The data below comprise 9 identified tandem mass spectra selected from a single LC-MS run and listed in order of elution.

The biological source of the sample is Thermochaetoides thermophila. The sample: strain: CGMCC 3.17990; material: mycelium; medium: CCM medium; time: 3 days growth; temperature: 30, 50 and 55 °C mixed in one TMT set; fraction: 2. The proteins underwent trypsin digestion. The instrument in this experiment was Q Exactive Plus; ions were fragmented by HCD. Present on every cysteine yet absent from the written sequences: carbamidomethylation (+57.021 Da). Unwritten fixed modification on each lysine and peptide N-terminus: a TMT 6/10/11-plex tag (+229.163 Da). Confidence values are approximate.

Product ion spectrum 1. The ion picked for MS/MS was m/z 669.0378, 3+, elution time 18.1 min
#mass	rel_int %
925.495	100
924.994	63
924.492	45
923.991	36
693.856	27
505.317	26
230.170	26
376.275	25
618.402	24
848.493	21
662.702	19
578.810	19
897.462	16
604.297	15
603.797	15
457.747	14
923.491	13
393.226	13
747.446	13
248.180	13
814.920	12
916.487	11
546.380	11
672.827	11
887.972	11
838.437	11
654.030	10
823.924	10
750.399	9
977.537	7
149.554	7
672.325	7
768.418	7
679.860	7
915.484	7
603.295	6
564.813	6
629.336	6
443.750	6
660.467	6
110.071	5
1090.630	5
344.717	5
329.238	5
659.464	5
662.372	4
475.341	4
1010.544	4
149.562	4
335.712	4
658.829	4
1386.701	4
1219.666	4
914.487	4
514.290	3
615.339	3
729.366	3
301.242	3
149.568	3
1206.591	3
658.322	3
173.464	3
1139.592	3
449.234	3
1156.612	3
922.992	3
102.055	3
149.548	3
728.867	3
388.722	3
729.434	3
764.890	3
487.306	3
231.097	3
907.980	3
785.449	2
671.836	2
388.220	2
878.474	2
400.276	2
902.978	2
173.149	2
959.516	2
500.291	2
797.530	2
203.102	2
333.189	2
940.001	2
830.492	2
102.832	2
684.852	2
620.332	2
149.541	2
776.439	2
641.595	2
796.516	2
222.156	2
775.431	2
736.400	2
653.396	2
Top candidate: VANRDELETEIEK at M+1, probability 0.99
Mods: only the fixed ones
Bonds covered: 11 of 12
Interpreted peaks: y1 376.28 | y2 505.32 | y3 618.40 | y4 747.45 | y5 848.49 | y6 977.54 | y8 1219.67 | y12 2+ 838.44 | b1 329.24 | b2 400.28 | b4 2+ 335.71 | b5 785.45 | b5 2+ 393.23 | b6 914.49 | b6 2+ 457.75 | b7 2+ 514.29 | b8 1156.61 | b8 2+ 578.81 | b9 2+ 629.34 | b10 1386.70 | b10 2+ 693.86 | b11 2+ 750.40 | b12 2+ 814.92 | y2-H2O 487.31 | y4-H2O 729.43 | y6-H2O 959.52 | b4-NH3 653.40 | b5-NH3 768.42 | b6-NH3 897.46 | b6-NH3 2+ 449.23 | b7-NH3 1010.54 | b8-NH3 1139.59 | b9-H2O 2+ 620.33 | b10-H2O 2+ 684.85 | a1 301.24 | precursor-H2O 3+ 662.70 | imm E 102.06 | intact tag 230.17 | b6 isotope 915.48

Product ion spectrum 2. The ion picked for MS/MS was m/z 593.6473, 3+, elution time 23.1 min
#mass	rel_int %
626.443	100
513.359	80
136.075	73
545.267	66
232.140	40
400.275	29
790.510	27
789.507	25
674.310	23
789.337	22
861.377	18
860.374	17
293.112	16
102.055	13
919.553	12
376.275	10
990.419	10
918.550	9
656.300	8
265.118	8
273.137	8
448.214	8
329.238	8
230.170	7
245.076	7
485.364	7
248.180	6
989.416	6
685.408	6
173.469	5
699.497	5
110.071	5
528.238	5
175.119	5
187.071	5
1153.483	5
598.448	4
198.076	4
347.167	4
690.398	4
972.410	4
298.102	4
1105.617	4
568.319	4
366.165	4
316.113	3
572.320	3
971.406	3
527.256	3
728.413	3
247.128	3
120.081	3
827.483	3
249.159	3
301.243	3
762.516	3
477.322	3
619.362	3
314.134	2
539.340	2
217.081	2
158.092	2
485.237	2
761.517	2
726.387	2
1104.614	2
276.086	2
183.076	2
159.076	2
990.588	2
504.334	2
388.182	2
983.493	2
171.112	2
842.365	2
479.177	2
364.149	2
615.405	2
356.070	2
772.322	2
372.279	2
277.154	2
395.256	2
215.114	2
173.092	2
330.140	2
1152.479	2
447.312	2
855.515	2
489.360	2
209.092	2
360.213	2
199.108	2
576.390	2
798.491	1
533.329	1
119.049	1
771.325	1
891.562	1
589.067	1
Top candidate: VAIIYEADEPTDGR at M+1, probability 0.90
Mods: only the fixed ones
Bonds covered: 13 of 13
Interpreted peaks: y1 175.12 | y2 232.14 | y3 347.17 | y4 448.21 | y5 545.27 | y5 2+ 273.14 | y6 674.31 | y7 789.34 | y8 860.37 | y9 989.42 | y10 1152.48 | b1 329.24 | b2 400.28 | b3 513.36 | b4 626.44 | b5 789.51 | b6 918.55 | b8 1104.61 | y1-NH3 158.09 | y2-NH3 215.11 | y3-NH3 330.14 | y5-H2O 527.26 | y5-NH3 528.24 | y6-H2O 656.30 | y7-H2O 771.33 | y8-H2O 842.37 | y9-H2O 971.41 | a1 301.24 | a2 372.28 | a3 485.36 | a4 598.45 | int AD-CO 159.08 | int PT-CO 171.11 | int AD 187.07 | int PT 199.11 | int TD 217.08 | int DE 245.08 | int IY-CO 249.16 | int YE-CO 265.12 | int IY 277.15 | int YE 293.11 | int EAD-H2O 298.10 | int PTD 314.13 | int EAD 316.11 | int YEA 364.15 | int YEAD 479.18 | imm E 102.06 | imm Y 136.08 | intact tag 230.17 | y7-H2O isotope 772.32 | b5 isotope 790.51 | y8 isotope 861.38 | b6 isotope 919.55 | y9-H2O isotope 972.41 | y9 isotope 990.42 | b8 isotope 1105.62 | y10 isotope 1153.48

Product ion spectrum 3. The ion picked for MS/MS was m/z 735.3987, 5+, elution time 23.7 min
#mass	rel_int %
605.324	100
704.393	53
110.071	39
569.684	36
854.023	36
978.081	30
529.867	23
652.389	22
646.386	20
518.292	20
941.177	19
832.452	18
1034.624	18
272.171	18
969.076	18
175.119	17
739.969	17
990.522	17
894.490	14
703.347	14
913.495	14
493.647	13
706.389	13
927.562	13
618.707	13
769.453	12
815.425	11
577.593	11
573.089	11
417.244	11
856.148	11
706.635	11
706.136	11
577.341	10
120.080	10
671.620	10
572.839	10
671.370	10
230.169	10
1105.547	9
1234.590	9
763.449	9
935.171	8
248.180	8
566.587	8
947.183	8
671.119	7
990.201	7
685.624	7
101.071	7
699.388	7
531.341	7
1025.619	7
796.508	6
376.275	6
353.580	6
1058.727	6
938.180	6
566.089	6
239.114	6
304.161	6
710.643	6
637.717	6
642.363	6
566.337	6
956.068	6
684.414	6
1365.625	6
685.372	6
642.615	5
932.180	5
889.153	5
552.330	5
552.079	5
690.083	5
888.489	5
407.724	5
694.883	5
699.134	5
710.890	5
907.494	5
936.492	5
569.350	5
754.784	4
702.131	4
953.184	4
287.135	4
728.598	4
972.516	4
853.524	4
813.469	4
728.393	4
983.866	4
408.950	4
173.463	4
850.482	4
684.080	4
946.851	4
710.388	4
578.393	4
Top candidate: NKKPPPEIDFTIHTMEDGTQVSTLER at M+2, probability 0.99
Mods: only the fixed ones
Bonds covered: 20 of 25
Interpreted peaks: y1 175.12 | y2 304.16 | y3 417.24 | y4 518.29 | y5 605.32 | y6 704.39 | y7 832.45 | y9 990.52 | y10 1105.55 | y11 1234.59 | y12 1365.63 | b3 1058.73 | b3 2+ 529.87 | b3 3+ 353.58 | b4 2+ 578.39 | b7 2+ 739.97 | b7 3+ 493.65 | b8 2+ 796.51 | b8 3+ 531.34 | b9 2+ 854.02 | b9 3+ 569.68 | b10 2+ 927.56 | b10 3+ 618.71 | b11 2+ 978.08 | b11 3+ 652.39 | b12 2+ 1034.62 | b12 3+ 690.08 | b14 3+ 769.45 | b16 3+ 856.15 | b17 3+ 894.49 | b18 3+ 913.50 | b19 3+ 947.18 | y2-NH3 287.14 | y7-NH3 815.43 | y7-H2O 2+ 407.72 | y9-H2O 972.52 | b11-H2O 2+ 969.08 | b12-H2O 2+ 1025.62 | int HT 239.11 | imm Q 101.07 | imm H 110.07 | imm F 120.08 | intact tag 230.17

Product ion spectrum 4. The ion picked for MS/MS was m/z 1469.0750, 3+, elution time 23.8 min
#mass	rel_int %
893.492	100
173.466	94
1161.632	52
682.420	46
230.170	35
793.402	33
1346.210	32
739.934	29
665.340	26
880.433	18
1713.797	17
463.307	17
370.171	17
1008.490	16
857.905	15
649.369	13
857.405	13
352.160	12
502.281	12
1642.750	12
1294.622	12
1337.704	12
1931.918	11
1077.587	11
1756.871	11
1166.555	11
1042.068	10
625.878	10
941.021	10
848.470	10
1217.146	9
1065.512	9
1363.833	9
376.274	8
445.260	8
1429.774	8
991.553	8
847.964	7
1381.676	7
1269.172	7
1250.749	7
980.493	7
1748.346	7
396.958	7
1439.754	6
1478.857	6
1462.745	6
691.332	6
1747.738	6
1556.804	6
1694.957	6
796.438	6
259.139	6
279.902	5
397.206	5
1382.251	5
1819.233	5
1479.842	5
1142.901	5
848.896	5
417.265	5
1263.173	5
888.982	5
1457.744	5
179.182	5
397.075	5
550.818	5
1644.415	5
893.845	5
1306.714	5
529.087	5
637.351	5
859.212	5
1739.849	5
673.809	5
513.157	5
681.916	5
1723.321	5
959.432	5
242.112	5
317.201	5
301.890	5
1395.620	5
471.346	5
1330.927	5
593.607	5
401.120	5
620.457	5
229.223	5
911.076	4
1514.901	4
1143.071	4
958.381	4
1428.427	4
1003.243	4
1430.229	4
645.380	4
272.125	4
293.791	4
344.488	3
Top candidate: SGAGYQSQGTQSFNAPGSQPAATTSVTDDLKPFGESK at M+1, probability 0.99
Mods: only the fixed ones
Bonds covered: 27 of 36
Interpreted peaks: y1 376.27 | y2 463.31 | y4 649.37 | y5 796.44 | y6 893.49 | y7 1250.75 | y7 2+ 625.88 | y8 1363.83 | y8 2+ 682.42 | y9 1478.86 | y9 2+ 739.93 | y11 2+ 847.96 | y13 2+ 941.02 | y14 2+ 991.55 | y15 2+ 1042.07 | y16 2+ 1077.59 | y18 2+ 1161.63 | y20 2+ 1269.17 | y22 2+ 1346.21 | b1 317.20 | b3 445.26 | b4 502.28 | b5 665.34 | b6 793.40 | b7 880.43 | b8 1008.49 | b9 1065.51 | b10 1166.56 | b11 1294.62 | b14 1642.75 | b15 1713.80 | y19-NH3 2+ 1217.15 | y22-NH3 2+ 1337.70 | y24-NH3 2+ 1430.23 | a3 417.27 | a5 637.35 | a8 980.49 | precursor-H2O 3+ 1462.75 | int PGS 242.11 | int PGSQ 370.17 | int LK 471.35 | intact tag 230.17 | y11 2+ isotope 848.47

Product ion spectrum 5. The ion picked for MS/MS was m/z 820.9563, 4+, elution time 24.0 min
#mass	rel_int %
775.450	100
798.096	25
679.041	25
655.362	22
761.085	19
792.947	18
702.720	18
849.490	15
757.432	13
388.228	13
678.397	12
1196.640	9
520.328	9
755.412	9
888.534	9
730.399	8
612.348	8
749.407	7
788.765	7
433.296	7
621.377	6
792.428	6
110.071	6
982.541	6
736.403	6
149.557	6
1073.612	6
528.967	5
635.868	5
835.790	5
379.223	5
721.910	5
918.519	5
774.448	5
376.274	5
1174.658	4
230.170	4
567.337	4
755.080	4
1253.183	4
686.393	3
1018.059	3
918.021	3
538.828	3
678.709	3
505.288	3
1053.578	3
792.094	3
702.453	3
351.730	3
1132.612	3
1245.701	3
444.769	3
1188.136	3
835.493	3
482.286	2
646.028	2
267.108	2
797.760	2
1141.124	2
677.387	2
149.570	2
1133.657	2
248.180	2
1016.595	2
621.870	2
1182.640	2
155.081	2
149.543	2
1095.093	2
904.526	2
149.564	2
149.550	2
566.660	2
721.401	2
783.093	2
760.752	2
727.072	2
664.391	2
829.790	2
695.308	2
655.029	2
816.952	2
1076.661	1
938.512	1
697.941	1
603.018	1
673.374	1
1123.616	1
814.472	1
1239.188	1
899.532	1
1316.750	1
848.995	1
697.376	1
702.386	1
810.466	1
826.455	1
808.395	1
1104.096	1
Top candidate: KDGGFIGHTAAAIHEAATGQLPGTSGK at M+1, probability 0.99
Mods: only the fixed ones
Bonds covered: 23 of 26
Interpreted peaks: y1 376.27 | y2 433.30 | y3 520.33 | y4 621.38 | y5 678.40 | y6 775.45 | y6 2+ 388.23 | y7 888.53 | y7 2+ 444.77 | y8 1016.60 | y9 1073.61 | y10 1174.66 | y11 1245.70 | b2 702.45 | b2 2+ 351.73 | b5 2+ 482.29 | b6 2+ 538.83 | b7 2+ 567.34 | b8 2+ 635.87 | b9 2+ 686.39 | b10 2+ 721.91 | b11 2+ 757.43 | b11 3+ 505.29 | b12 2+ 792.95 | b12 3+ 528.97 | b13 2+ 849.49 | b13 3+ 566.66 | b14 2+ 918.02 | b14 3+ 612.35 | b15 2+ 982.54 | b15 3+ 655.36 | b16 2+ 1018.06 | b16 3+ 679.04 | b17 2+ 1053.58 | b17 3+ 702.72 | b18 2+ 1104.10 | b18 3+ 736.40 | b19 2+ 1132.61 | b19 3+ 755.41 | b20 2+ 1196.64 | b20 3+ 798.10 | b21 2+ 1253.18 | b21 3+ 835.79 | y6-H2O 2+ 379.22 | b9-H2O 2+ 677.39 | b18-H2O 2+ 1095.09 | b20-NH3 2+ 1188.14 | int PG 155.08 | int HE 267.11 | imm H 110.07 | intact tag 230.17 | b14 2+ isotope 918.52

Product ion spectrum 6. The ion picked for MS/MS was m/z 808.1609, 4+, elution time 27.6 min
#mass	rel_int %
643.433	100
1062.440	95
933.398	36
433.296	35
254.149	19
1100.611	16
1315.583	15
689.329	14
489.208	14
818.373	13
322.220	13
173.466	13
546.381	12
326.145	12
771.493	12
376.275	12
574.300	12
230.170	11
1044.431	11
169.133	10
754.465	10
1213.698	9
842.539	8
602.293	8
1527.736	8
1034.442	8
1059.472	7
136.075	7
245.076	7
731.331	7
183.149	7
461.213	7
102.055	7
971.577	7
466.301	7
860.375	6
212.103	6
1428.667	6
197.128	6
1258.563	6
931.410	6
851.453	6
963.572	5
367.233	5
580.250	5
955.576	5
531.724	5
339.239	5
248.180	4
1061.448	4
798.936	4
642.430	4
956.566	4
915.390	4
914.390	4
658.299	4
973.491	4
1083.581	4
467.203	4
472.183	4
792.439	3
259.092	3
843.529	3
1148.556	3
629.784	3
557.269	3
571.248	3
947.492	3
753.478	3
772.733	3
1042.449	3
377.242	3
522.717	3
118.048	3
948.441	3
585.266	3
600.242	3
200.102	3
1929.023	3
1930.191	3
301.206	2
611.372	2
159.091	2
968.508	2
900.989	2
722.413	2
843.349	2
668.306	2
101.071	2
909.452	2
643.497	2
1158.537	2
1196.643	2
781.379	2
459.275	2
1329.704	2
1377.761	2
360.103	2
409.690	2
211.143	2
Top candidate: ASADDEDEPVGLVPNNYIEEAQPIGK at M+1, probability 0.98
Mods: only the fixed ones
Bonds covered: 19 of 25
Interpreted peaks: y1 376.28 | y2 433.30 | y3 546.38 | y4 643.43 | y4 2+ 322.22 | y5 771.49 | y7 971.58 | y8 1100.61 | y9 1213.70 | y13 2+ 851.45 | y14 2+ 900.99 | b1 301.21 | b3 459.28 | b4 574.30 | b5 689.33 | b6 818.37 | b7 933.40 | b8 1062.44 | b10 1258.56 | b11 1315.58 | b12 1428.67 | b13 1527.74 | y5-NH3 754.47 | y8-NH3 1083.58 | b7-H2O 915.39 | b8-H2O 1044.43 | a8 1034.44 | int PV-CO 169.13 | int PI-CO 183.15 | int PV 197.13 | int AQ 200.10 | int PI 211.14 | int PN 212.10 | int DE 245.08 | int PVG 254.15 | int EE 259.09 | int PNN 326.15 | int DDE 360.10 | int PVGL 367.23 | int PVGLV 466.30 | int PNNY 489.21 | int PNNYI 602.29 | int PNNYIE 731.33 | imm Q 101.07 | imm E 102.06 | imm Y 136.08 | intact tag 230.17

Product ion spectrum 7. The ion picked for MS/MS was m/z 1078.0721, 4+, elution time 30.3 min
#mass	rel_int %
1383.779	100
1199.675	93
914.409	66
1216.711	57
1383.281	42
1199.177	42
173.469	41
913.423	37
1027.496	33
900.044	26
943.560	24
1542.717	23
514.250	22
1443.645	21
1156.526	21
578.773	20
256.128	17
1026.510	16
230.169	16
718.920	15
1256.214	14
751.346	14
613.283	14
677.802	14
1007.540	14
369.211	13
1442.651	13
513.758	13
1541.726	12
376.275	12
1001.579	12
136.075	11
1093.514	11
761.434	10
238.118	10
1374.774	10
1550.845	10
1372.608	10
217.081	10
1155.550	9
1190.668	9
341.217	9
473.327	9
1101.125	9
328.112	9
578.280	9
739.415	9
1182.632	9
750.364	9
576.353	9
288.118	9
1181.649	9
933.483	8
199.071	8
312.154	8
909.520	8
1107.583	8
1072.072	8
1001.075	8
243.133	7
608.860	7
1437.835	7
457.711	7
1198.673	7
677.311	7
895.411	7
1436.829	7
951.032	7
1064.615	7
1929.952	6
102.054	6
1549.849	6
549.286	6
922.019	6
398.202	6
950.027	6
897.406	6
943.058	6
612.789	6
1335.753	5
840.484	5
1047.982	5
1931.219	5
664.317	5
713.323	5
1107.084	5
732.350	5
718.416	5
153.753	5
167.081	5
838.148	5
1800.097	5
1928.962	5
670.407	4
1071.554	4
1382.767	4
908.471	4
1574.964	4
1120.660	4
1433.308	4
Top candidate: N[+0.9840]GFDSYIESEAVPSALPTAQNSPQKPPLGLYAEK at M+2, probability 0.90
Mods: deamidation on N1
Bonds covered: 18 of 33
Interpreted peaks: y1 376.28 | y3 576.35 | y4 739.42 | y6 909.52 | y9 1216.71 | y9 2+ 608.86 | y12 2+ 900.04 | y13 2+ 943.56 | y15 2+ 1064.62 | y18 2+ 1199.18 | y22 2+ 1383.28 | b3 549.29 | b4 664.32 | b5 751.35 | b6 914.41 | b7 1027.50 | b8 1156.53 | b10 1372.61 | b11 1443.65 | b12 1542.72 | y9-NH3 1199.68 | y18-NH3 2+ 1190.67 | y22-NH3 2+ 1374.77 | int ES-H2O 199.07 | int ES 217.08 | int PSA-H2O 238.12 | int IE 243.13 | int PSA 256.13 | int SEA 288.12 | int PSAL 369.21 | int PTAQ 398.20 | int SPQK 670.41 | imm E 102.05 | imm Y 136.08 | intact tag 230.17 | y22 2+ isotope 1383.78

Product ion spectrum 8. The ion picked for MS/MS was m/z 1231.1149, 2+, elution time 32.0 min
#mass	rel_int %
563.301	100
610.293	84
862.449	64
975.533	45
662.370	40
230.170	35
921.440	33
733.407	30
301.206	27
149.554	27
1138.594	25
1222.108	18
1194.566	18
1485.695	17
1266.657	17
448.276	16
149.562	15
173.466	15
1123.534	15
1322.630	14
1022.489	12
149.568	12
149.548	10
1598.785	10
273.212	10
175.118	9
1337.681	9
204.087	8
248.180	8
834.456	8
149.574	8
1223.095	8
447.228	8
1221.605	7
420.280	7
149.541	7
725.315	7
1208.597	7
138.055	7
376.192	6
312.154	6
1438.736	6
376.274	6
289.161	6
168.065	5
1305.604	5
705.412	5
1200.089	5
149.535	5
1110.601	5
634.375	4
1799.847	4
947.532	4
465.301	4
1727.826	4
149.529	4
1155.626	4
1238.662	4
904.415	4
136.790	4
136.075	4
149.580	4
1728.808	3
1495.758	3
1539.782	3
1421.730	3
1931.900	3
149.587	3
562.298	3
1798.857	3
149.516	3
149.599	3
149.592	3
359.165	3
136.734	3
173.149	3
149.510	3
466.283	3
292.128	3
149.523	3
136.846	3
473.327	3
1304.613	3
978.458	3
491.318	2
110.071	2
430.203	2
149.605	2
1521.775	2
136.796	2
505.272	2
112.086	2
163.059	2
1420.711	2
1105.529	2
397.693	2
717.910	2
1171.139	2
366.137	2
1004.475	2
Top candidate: AFDVAELYQATTPVDYASGGR at M+1, probability 0.99
Mods: only the fixed ones
Bonds covered: 18 of 20
Interpreted peaks: y1 175.12 | y3 289.16 | y4 376.19 | y5 447.23 | y6 610.29 | y7 725.32 | y9 921.44 | y10 1022.49 | y11 1123.53 | y12 1194.57 | y13 1322.63 | y14 1485.70 | y15 1598.79 | y16 1727.83 | y17 1798.86 | b1 301.21 | b2 448.28 | b3 563.30 | b4 662.37 | b5 733.41 | b6 862.45 | b7 975.53 | b8 1138.59 | b9 1266.66 | b10 1337.68 | b11 1438.74 | b12 1539.78 | y4-NH3 359.17 | y5-NH3 430.20 | y9-NH3 904.42 | y10-H2O 1004.48 | y11-H2O 1105.53 | y13-H2O 1304.61 | y13-NH3 1305.60 | b12-H2O 1521.78 | a1 273.21 | a2 420.28 | a4 634.38 | a5 705.41 | a6 834.46 | a7 947.53 | a8 1110.60 | a9 1238.66 | precursor-H2O 2+ 1221.61 | precursor-NH3 2+ 1222.11 | int YQ 292.13 | int PVD 312.15 | imm R-NH3 112.09 | imm Y 136.08 | intact tag 230.17 | y17 isotope 1799.85

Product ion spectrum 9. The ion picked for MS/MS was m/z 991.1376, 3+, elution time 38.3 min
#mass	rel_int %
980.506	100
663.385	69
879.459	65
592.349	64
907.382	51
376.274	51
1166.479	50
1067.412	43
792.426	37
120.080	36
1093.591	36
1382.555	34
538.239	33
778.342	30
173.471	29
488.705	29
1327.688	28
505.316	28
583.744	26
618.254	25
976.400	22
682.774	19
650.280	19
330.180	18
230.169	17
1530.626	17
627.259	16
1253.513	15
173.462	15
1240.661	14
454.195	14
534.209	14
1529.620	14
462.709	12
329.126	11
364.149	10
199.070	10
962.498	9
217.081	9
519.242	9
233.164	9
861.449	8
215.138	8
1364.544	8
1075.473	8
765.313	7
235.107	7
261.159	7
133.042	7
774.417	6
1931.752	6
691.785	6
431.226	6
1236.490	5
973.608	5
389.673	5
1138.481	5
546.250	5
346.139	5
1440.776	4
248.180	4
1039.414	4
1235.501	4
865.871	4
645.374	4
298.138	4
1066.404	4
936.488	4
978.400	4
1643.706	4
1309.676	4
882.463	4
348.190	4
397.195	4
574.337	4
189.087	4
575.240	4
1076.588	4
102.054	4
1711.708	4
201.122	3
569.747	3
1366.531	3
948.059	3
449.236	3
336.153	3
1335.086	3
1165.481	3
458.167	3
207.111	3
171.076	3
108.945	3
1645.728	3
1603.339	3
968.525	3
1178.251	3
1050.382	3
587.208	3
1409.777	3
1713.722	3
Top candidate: ECMQECVSEFISFITSEASEK at M+2, probability 0.99
Mods: only the fixed ones
Bonds covered: 19 of 20
Interpreted peaks: y1 376.27 | y2 505.32 | y3 592.35 | y4 663.39 | y5 792.43 | y6 879.46 | y7 980.51 | y8 1093.59 | y9 1240.66 | y10 1327.69 | y11 1440.78 | b2 519.24 | b3 650.28 | b4 778.34 | b5 907.38 | b6 1067.41 | b7 1166.48 | b8 1253.51 | b9 1382.56 | b10 1529.62 | y3-H2O 574.34 | y4-H2O 645.37 | y5-H2O 774.42 | y6-H2O 861.45 | y6-H2O 2+ 431.23 | y7-H2O 962.50 | y10-H2O 1309.68 | b6-NH3 1050.38 | b8-H2O 1235.50 | b8-NH3 1236.49 | b9-H2O 1364.54 | a6 1039.41 | a7 1138.48 | int TS-H2O 171.08 | int TS 189.09 | int SE-H2O 199.07 | int IS 201.12 | int SF-CO 207.11 | int IT 215.14 | int SE 217.08 | int FI-CO 233.16 | int SF 235.11 | int FI 261.16 | int FIS-H2O 330.18 | int SEF-H2O 346.14 | int FIS 348.19 | int SEF 364.15 | int SFIT 449.24 | imm E 102.05 | imm F 120.08 | imm C(cam) 133.04 | intact tag 230.17 | b10 isotope 1530.63